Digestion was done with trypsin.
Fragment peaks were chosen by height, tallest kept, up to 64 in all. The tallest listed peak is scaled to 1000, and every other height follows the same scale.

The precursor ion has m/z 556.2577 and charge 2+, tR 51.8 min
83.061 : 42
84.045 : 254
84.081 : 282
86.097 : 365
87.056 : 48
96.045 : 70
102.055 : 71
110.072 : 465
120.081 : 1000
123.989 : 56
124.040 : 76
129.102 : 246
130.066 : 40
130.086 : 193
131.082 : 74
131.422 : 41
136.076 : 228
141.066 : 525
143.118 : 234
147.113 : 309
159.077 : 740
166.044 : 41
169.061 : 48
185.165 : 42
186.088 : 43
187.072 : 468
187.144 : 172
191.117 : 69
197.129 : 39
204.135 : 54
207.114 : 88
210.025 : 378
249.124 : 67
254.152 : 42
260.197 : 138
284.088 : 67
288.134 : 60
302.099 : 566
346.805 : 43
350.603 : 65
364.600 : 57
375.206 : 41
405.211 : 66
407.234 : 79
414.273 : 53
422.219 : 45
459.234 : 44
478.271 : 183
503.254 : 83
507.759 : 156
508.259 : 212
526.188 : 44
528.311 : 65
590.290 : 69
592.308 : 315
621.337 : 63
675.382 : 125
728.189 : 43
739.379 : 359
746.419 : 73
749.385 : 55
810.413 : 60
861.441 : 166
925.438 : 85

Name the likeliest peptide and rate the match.
GEDAFNAM[Oxidation]LK
How sure: 99%

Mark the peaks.
147.113 (y1 +K), 260.197 (y2 +L), 407.234 (y3 +M[Oxidation]), 478.271 (y4 +A), 592.308 (y5 +N), 739.379 (y6 +F), 810.413 (y7 +A), 925.438 (y8 +D), 187.072 (b2 +GE), 302.099 (b3 +D), 129.102 (y1-H2O), 130.086 (y1-NH3), 414.273 (y4-CH4SO), 528.311 (y5-CH4SO), 675.382 (y6-CH4SO), 746.419 (y7-CH4SO), 861.441 (y8-CH4SO), 169.061 (b2-H2O), 284.088 (b3-H2O), 159.077 (a2), 186.088 (internal NA), 84.045 (E-H2O immonium), 84.081 (K-NH3 immonium), 86.097 (L/I immonium), 87.056 (N immonium), 102.055 (E immonium), 120.081 (F immonium)

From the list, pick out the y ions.
y1, y2, y3, y4, y5, y6, y7 and y8.

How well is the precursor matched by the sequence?
The error is -0.6 ppm relative to the theoretical m/z of 556.2581.

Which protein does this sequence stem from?
Soluble lytic murein transglycosylase (slt, A0AAD1DBS1, Helicobacter pylori), residues 352 to 361 (not unique: other genes encoding it, 1).